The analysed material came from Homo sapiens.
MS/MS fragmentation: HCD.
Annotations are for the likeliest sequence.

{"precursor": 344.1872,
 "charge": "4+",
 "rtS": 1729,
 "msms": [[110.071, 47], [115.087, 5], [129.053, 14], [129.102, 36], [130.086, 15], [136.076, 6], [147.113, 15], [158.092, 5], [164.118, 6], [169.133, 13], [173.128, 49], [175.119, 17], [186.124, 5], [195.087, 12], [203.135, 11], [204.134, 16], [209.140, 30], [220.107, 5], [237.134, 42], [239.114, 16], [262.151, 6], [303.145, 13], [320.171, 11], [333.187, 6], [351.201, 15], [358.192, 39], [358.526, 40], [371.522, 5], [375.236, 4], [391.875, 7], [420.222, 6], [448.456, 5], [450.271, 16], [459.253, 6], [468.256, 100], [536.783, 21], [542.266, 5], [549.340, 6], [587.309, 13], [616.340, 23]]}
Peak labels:
y1: 175.119
y2: 262.151
y3: 333.187
y4: 420.222
y6: 616.340
y8²⁺: 468.256
y9²⁺: 536.783
y9³⁺: 358.192
y10²⁺: 587.309
y10³⁺: 391.875
y1-NH3: 158.092
y8-H2O²⁺: 459.253
a2: 173.128
int. TH: 239.114
int. YR: 320.171
Imm-H: 110.071
Imm-Y: 136.076
y9³⁺ M+1: 358.526
ID: SITHYRPVSASR
Confidence: very high
Lower-ranked matches: n/a
Elemental formula: C59H96N20O18 | Calculated monoisotopic mass: 1372.7211 Da | Intensity explained: 58% | Species: Homo sapiens